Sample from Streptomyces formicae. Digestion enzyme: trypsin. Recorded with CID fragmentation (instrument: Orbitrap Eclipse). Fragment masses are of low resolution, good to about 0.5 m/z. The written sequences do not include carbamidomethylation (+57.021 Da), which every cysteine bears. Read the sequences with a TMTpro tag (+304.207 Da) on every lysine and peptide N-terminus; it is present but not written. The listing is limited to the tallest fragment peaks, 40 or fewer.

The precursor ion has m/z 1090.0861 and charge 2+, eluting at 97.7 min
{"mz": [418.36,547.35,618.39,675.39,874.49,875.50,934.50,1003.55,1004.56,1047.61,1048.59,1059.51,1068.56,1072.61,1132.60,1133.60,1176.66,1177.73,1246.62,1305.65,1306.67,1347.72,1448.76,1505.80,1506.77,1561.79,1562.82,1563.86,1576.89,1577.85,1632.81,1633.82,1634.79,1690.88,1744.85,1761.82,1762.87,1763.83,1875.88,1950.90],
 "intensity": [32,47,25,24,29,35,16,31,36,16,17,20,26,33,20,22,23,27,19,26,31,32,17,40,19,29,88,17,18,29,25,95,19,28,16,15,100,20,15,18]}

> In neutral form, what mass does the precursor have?
2178.158 Da, which is the difference m/z − 1.00728 multiplied by 2.

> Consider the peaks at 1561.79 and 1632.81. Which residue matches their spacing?
They sit 71.02 apart, and that matches alanine (A) (residue mass 71.04).

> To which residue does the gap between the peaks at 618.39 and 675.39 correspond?
Gap: 57.00 | Match: glycine (G) | Residue mass: 57.02

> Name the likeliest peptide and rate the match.
LEAGGTTLEESLALWER, 99%

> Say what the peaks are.
- y7, 874.49
- y8, 1003.55
- y9, 1132.60
- y14, 1561.79
- y15, 1632.81
- y16, 1761.82
- b1, 418.36
- b2, 547.35
- b3, 618.39
- b4, 675.39
- b7, 934.50
- b8, 1047.61
- b9, 1176.66
- b10, 1305.65
- b12, 1505.80
- b13, 1576.89
- b15, 1875.88
- y16-NH3, 1744.85
- b12 iso1, 1506.77

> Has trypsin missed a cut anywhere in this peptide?
No, none.

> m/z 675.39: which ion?
m/z 675.39, ion b4, the first 4 residues (LEAG), charge 1+.

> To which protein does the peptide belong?
Exodeoxyribonuclease 7 small subunit (xseB, A0ABY3WHC3), residues 38 to 54.

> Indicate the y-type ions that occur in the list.
y7, y8, y9, y14, y15 and y16.